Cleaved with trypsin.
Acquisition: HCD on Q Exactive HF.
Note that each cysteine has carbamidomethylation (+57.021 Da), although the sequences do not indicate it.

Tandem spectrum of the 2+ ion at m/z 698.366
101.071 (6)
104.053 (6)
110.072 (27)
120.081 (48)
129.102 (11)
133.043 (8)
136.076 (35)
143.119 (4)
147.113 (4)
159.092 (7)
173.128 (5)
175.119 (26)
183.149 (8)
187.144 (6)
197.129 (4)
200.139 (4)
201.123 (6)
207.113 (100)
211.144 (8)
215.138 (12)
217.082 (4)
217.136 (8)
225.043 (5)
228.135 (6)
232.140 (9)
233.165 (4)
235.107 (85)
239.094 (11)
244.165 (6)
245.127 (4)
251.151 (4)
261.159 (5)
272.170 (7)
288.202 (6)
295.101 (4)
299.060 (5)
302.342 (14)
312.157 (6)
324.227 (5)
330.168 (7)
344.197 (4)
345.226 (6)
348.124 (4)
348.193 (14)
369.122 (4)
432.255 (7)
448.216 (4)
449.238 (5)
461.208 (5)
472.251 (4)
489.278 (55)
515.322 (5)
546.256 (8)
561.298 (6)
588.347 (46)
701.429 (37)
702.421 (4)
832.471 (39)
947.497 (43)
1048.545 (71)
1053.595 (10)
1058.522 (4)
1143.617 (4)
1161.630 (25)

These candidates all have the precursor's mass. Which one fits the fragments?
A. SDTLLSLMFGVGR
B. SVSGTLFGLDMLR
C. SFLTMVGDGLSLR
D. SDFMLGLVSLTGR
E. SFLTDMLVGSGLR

The answer is E, SFLTDMLVGSGLR. Number of matched b and y ions: 2 for A, 2 for B, 8 for C, 2 for D and 14 for E.

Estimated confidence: secure, 99%
Annotation: 175.119 y1; 288.202 y2; 345.226 y3; 432.255 y4; 489.278 y5; 588.347 y6; 701.429 y7; 832.471 y8; 947.497 y9; 1048.545 y10; 1161.630 y11; 235.107 b2; 348.193 b3; 449.238 b4; 472.251 y5-NH3; 1143.617 y11-H2O; 546.256 b5-H2O; 207.113 a2; 187.144 int. LT-CO; 197.129 int. LT-H2O; 215.138 int. LT; 217.082 int. TD; 233.165 int. FL-CO; 261.159 int. FL; 312.157 int. LTD-H2O; 330.168 int. LTD; 348.124 int. TDM; 461.208 int. LTDM; 104.053 imm M; 120.081 imm F